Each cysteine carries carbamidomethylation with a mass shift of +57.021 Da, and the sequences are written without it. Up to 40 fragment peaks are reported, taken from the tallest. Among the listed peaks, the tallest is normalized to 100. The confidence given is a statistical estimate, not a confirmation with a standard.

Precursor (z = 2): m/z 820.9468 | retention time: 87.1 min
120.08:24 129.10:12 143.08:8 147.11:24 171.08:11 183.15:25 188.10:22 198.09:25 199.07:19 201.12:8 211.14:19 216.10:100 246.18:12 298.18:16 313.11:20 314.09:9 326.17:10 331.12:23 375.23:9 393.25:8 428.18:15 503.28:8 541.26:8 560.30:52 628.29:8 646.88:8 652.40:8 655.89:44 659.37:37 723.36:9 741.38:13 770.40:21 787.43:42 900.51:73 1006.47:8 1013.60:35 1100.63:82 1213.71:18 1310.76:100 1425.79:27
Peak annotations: 147.11 (y1 +K), 246.18 (y2 +V), 375.23 (y3 +E), 503.28 (y4 +Q), 560.30 (y5 +G), 659.37 (y6 +V), 787.43 (y7 +Q), 900.51 (y8 +L), 1013.60 (y9 +L), 1100.63 (y10 +S), 1213.71 (y11 +L), 1310.76 (y12 +P), 655.89 (y12++), 1425.79 (y13 +D), 216.10 (b2 +NT), 331.12 (b3 +D), 428.18 (b4 +P), 541.26 (b5 +L), 628.29 (b6 +S), 741.38 (b7 +L), 129.10 (y1-H2O), 770.40 (y7-NH3), 646.88 (y12-H2O++), 198.09 (b2-H2O), 199.07 (b2-NH3), 313.11 (b3-H2O), 314.09 (b3-NH3), 723.36 (b7-H2O), 188.10 (a2), 183.15 (int. PL-CO), 201.12 (int. LS), 211.14 (int. PL), 298.18 (int. PLS), 326.17 (int. DPL), 652.40 (int. PLSLLQ)
Shortlist:
  NTDPLSLLQVGQEVK	almost certain
Modified residues: none; Cleavages seen: 13 of 14; Neutral mass: 1639.879 Da; Order not shown by the fragments: N1-T2

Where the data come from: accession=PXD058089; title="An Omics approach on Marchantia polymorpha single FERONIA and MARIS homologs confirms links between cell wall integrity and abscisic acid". The sample was taken from Marchantia polymorpha. The sample: run type: fraction series; material: thallus with rhizoids; pooled conditions: Tak-1, Tak-2, Mpfer-1, Mpmri-1; extract: strong cation exchange fractionation; fraction: SCX fraction 5. For digestion, trypsin was used. Fragmentation by HCD; spectra measured on Q Exactive Plus.